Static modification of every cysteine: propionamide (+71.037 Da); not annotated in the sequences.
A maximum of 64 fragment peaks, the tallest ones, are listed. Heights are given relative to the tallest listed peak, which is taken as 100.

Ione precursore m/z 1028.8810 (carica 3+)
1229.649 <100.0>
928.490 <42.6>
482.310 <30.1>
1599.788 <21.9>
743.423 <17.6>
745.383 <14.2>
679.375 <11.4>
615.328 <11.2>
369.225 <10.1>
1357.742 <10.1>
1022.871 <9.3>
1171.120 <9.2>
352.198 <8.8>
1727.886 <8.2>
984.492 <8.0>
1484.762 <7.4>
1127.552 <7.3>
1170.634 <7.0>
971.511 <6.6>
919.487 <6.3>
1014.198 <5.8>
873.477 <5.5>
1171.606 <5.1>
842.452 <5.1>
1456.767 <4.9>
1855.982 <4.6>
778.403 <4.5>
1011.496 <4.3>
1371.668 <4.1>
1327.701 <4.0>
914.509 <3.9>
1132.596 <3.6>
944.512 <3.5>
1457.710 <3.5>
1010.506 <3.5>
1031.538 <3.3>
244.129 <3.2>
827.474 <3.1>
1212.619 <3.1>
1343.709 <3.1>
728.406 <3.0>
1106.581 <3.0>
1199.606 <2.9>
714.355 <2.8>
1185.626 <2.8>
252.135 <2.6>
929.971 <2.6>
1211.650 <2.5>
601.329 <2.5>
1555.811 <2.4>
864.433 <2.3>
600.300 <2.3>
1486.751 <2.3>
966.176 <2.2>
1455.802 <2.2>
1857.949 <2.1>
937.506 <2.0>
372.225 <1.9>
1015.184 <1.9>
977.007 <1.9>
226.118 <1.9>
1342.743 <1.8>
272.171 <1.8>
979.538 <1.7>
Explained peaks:
244.129  internal DK
252.135  b3-H2O+
272.171  y2+
372.225  internal DKK
615.328  y12++
679.375  y13++
743.423  y14++
745.383  y7+
864.433  b16++
873.477  y8+
919.487  b17-H2O++
928.490  b17++
944.512  y9+
971.511  y27+++
977.007  b18++
979.538  y18++
1022.871  p-H2O+++
1031.538  y10+
1106.581  b21++
1127.552  b11+
1132.596  y11+
1170.634  b22++
1211.650  y12-H2O+
1212.619  y12-NH3+
1229.649  y12+
1342.743  y25++
1357.742  y13+
1371.668  b13+
1456.767  y27++
1484.762  b14+
1599.788  b15+
1727.886  b16+
1855.982  b17+
Proposed peptide: ATPMPSRPSTTPFIDKKPTSAKPSSTTPR
Estimated probability: 99%
Modifications: none
Chemical formula: C134H222N38O43S
Mass error: +4.5 ppm
Explained intensity: 69%
Bond coverage: 14 of 28
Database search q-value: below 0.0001
Protein: Microtubule-associated protein 4 (MAP4, P27816)
Residues whose order the peaks leave open: A1-T2, P3-M4, P5-T11, P12-F13, P23-T27, P28-R29

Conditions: Origin (species): Homo sapiens. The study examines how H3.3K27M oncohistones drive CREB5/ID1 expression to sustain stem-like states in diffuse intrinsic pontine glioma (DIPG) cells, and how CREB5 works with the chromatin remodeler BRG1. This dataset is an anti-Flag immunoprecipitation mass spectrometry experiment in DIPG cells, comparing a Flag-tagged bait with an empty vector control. Digestion enzyme: trypsin. Spectra were acquired by HCD fragmentation; the instrument was Q Exactive HF.